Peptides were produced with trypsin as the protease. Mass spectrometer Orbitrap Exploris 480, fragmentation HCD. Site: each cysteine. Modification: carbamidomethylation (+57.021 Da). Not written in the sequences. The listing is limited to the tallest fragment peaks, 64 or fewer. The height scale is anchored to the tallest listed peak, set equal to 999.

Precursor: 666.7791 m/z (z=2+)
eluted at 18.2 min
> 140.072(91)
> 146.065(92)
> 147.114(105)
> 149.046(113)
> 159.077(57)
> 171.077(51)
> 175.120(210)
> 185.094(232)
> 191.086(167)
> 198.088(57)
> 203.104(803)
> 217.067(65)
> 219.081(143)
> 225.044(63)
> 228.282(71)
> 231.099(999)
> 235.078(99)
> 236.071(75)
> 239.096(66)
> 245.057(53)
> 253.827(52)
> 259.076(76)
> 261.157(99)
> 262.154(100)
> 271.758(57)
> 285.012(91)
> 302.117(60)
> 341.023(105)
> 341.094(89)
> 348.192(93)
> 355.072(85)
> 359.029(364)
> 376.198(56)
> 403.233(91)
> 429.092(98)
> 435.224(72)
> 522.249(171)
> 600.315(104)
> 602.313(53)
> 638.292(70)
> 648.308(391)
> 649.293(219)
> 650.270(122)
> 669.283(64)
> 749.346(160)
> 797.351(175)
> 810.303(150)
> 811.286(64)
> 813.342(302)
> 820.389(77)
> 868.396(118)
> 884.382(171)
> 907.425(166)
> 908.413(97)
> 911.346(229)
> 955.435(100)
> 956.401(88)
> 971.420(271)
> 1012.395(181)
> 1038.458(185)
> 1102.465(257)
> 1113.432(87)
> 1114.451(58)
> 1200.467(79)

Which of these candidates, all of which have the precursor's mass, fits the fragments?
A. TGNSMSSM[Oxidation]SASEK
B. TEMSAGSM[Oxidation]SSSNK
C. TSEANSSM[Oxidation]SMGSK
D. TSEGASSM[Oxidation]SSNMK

Answer: B

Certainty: 0.99
What each peak is: y1 = 147.114; a2 = 203.104; b2 = 231.099; y2 = 261.157; y3 = 348.192; y4 = 435.224; y5 = 522.249; y6 = 669.283; y8-CH4SO = 749.346; b8 = 811.286; y8 = 813.342; y9-CH4SO = 820.389; y9 = 884.382; y10 = 971.420; y11-CH4SO = 1038.458; y11 = 1102.465